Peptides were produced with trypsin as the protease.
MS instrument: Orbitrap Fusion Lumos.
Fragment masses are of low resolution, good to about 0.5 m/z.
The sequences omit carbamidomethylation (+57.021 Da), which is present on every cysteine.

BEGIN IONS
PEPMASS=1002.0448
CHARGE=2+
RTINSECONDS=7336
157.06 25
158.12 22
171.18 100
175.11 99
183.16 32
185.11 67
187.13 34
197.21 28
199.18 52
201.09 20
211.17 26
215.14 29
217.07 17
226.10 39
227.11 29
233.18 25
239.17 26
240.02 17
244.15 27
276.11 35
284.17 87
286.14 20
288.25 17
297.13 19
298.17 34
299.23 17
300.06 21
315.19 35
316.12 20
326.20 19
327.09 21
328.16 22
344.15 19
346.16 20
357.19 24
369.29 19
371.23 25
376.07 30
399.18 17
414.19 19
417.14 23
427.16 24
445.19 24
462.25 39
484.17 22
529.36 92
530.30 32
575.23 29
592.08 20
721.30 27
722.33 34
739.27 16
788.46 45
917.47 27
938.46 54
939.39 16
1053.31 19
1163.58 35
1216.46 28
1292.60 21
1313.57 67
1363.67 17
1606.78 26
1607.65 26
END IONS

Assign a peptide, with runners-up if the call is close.
VALIENAEFVEGSDKLLR
ID confidence: 0.99

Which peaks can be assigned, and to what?
157.06 y1-H2O
171.18 b2
175.11 y1
284.17 b3
288.25 y2
369.29 a4
529.36 y4
530.30 y4 M+1
788.46 y7
917.47 y8
1163.58 y10
1292.60 y11
1363.67 y12
1606.78 y14
1607.65 y14 M+1

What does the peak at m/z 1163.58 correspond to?
The ion at m/z 1163.58 is y10, corresponding to the last 10 residues (FVEGSDKLLR), charge 1+.

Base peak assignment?
The peak at m/z 171.18 is assigned to b2, which represents the first 2 residues (VA), charge 1+.

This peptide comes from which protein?
Methionine--tRNA ligase (metG, Q8X7E7), residues 583 to 600.

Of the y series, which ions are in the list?
y1, y2, y4, y7, y8, y10, y11, y12 and y14.